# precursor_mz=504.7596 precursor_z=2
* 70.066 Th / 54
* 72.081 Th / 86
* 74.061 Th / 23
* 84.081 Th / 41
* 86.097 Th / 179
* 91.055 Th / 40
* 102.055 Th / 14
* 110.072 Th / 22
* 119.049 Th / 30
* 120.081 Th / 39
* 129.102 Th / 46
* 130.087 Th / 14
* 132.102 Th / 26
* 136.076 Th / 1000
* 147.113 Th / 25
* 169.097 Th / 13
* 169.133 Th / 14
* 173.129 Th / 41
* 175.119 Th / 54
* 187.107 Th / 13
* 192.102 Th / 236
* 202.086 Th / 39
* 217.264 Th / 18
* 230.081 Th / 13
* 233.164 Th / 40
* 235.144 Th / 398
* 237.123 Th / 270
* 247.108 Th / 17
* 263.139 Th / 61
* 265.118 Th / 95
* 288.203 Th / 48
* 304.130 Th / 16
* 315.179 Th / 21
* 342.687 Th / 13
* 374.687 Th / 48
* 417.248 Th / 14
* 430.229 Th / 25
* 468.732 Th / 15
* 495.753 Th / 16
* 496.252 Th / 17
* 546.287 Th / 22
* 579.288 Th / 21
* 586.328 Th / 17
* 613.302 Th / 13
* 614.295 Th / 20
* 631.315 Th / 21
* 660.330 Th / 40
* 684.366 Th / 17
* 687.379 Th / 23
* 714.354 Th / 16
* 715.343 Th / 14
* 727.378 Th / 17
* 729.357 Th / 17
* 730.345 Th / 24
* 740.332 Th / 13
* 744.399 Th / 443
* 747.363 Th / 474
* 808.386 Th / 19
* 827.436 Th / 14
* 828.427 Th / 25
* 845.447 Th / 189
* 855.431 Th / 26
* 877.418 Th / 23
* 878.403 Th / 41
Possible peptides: {"YTGTRPSNL": "99%"}
Formula: C43H69N13O15 | Calculated mass: 1007.5036 Da | Bond coverage: 6 of 8 | Measured neutral mass: 1007.505 Da
Peak annotations:
- 132.10: y1
- 430.23: y4
- 586.33: y5
- 687.38: y6
- 744.40: y7
- 845.45: y8
- 265.12: b2
- 579.29: b5
- 877.42: b8
- 727.38: y7-17
- 827.44: y8-18
- 828.43: y8-17
- 247.11: b2-18
- 304.13: b3-18
- 237.12: a2
- 495.75: prec-18^2
- 202.09: internal SN
- 315.18: internal GTR
- 70.07: imm. P
- 74.06: imm. T
- 86.10: imm. L/I
- 136.08: imm. Y
- 496.25: prec-18^2 isotope

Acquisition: Source species: Mus musculus. Enzyme: trypsin. Data acquired on Q Exactive HF.